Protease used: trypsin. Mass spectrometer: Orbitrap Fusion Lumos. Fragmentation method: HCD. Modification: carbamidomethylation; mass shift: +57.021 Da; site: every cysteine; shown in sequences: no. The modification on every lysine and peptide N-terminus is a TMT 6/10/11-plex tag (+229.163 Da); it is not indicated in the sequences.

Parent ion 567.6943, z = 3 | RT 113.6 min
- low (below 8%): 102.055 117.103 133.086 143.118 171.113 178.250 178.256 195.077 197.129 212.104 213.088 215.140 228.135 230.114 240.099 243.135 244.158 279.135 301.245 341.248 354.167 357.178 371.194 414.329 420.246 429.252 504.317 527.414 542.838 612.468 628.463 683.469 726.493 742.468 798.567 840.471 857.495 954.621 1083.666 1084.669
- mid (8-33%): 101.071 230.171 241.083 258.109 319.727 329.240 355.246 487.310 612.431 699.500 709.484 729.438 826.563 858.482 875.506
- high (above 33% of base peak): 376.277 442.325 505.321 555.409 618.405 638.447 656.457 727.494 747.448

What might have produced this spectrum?
1. VLITAVQELEK, probability 0.99

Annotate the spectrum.
- b5, 727.494
- y2, 505.321
- b4, 656.457
- y1, 376.277
- b2, 442.325
- y3, 618.405
- b4-H2O, 638.447
- b3, 555.409
- y4, 747.448
- b6, 826.563
- cleaved tag, 230.171
- b5-H2O, 709.484
- b1, 329.240
- y5-NH3, 858.482
- internal-QE, 258.109
- y2-H2O, 487.310
- y5, 875.506
- imm Q, 101.071
- y4-H2O, 729.438
- a5, 699.500
- internal-VQ, 228.135
- internal-QE-H2O, 240.099
- internal-IT-H2O, 197.129
- internal-QE-CO, 230.114
- a1, 301.245
- b7, 954.621
- y5-H2O++, 429.252
- internal-IT, 215.140
- a3, 527.414
- a6, 798.567
- internal-AV-CO, 143.118
- imm E, 102.055
- b8, 1083.666
- y2-H2O++, 244.158
- internal-AV, 171.113
- a2, 414.329
- y5-H2O, 857.495
- internal-EL, 243.135
- a4, 628.463
- internal-VQE, 357.178
- internal-QEL, 371.194

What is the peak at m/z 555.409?
m/z: 555.409 | Ion: b3 | Description: the first 3 residues (VLI), charge 1+